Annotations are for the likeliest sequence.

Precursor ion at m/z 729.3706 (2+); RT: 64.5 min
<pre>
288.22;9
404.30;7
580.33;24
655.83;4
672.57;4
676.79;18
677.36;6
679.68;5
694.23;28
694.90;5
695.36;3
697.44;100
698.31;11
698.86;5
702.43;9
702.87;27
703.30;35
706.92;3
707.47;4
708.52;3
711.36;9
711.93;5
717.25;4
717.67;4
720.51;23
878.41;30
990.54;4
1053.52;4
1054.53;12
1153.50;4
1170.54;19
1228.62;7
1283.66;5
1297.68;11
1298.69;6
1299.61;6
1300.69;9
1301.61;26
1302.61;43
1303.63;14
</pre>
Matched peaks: {"y2": 288.22, "y4": 580.33, "y5-H2O": 677.36, "precursor-H2O 2+": 720.51, "b5": 878.41, "b7-NH3": 1153.50, "b7": 1170.54, "b8": 1283.66}
Top candidate: [TMTpro]-GTWNDYEIR, 99%
Theoretical neutral mass: 1456.7271 Da; Intensity explained: 22%; Backbone bonds with an ion: 3 of 8; Source protein: Glycosyl hydrolase (KY5_7052c, A0A291QJS6); Position in protein: 662-670; Order taken from the database: G1-D5, Y6-E7

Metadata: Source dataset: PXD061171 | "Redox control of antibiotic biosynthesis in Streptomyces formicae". Species sampled: Streptomyces formicae. Conditions of this sample: material: whole-cell biomass; medium: SFM agar; time: 5 days growth. The proteins had been digested by trypsin. Acquired on Orbitrap Eclipse with CID. Expect fragment mass errors of up to 0.5 m/z.